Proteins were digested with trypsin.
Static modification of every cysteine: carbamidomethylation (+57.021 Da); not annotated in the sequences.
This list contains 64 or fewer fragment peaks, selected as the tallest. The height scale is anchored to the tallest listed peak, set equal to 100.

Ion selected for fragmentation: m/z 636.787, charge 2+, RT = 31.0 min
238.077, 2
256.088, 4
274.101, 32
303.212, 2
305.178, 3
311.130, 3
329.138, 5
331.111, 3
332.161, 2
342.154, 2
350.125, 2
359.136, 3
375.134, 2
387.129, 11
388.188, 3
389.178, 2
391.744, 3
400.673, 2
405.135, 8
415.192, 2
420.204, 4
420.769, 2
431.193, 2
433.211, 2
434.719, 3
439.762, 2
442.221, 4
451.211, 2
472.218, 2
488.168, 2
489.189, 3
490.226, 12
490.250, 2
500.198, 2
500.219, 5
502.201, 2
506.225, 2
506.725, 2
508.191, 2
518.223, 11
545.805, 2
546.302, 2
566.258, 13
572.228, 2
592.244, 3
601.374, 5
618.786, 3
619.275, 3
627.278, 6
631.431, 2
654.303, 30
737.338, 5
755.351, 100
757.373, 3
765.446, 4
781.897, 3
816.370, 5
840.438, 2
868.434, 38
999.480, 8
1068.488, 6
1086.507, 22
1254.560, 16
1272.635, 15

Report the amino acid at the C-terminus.
Lysine (K)

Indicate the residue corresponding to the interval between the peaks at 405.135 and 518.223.
The peaks are 113.088 apart, matching leucine or isoleucine (L/I) with residue mass 113.084.

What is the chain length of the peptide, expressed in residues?
It has 12 residues.

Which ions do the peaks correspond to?
* 305.178 = y3 +GTK
* 420.204 = y4 +D
* 654.303 = y6 +SF
* 755.351 = y7 +T
* 868.434 = y8 +I
* 434.719 = y8++
* 999.480 = y9 +M
* 1086.507 = y10 +S
* 274.101 = b3 +GES
* 405.135 = b4 +M
* 518.223 = b5 +I
* 619.275 = b6 +T
* 737.338 = y7-H2O
* 1068.488 = y10-H2O
* 256.088 = b3-H2O
* 387.129 = b4-H2O
* 500.219 = b5-H2O
* 490.226 = a5
* 332.161 = SMI internal
* 433.211 = SMIT internal

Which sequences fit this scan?
GESMITSFDGTK
Probability: 0.99